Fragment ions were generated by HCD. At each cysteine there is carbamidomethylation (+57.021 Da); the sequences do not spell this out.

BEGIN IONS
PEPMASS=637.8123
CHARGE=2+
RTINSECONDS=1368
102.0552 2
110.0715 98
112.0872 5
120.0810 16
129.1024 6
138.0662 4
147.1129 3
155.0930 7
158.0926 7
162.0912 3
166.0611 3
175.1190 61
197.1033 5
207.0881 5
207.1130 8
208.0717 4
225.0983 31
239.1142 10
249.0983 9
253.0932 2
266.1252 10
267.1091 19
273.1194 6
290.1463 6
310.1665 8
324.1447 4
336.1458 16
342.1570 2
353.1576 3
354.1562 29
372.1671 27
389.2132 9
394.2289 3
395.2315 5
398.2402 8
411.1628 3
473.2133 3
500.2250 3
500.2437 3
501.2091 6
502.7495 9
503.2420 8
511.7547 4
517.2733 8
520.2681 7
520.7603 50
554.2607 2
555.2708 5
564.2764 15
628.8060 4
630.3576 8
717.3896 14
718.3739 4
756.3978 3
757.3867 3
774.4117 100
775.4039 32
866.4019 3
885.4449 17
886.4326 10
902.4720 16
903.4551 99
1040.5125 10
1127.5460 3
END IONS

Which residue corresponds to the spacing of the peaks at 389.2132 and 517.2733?
Difference 128.0601, in line with glutamine (Q) (residue mass 128.0586).

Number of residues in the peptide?
Residue count: 11.

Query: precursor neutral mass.
1273.610 Da, where the mass equals 2 times (m/z − 1.00728).

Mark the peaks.
y1 175.1190 | y2 290.1463 | y3 389.2132 | y4 517.2733 | y5 630.3576 | y6 717.3896 | y7 774.4117 | y8 903.4551 | y9 1040.5125 | y9^2 520.7603 | y10 1127.5460 | y10^2 564.2764 | b3 372.1671 | b4 501.2091 | y1-NH3 158.0926 | y2-NH3 273.1194 | y4-NH3 500.2437 | y7-H2O 756.3978 | y7-NH3 757.3867 | y8-H2O 885.4449 | y8-NH3 886.4326 | y9-H2O^2 511.7547 | y10-H2O^2 555.2708 | b3-H2O 354.1562 | a2 207.1130 | a4 473.2133 | p-H2O^2 628.8060 | SH-CO internal 197.1033 | SH-H2O internal 207.0881 | SH internal 225.0983 | HQ[Deamidated]-CO internal 239.1142 | HQ[Deamidated] internal 267.1091 | SHQ[Deamidated]G internal 411.1628 | H immonium 110.0715 | R-NH3 immonium 112.0872 | F immonium 120.0810

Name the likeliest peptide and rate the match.
FSHQ[Deamidated]GSIQVDR
How sure: very high, 99%
Next best: none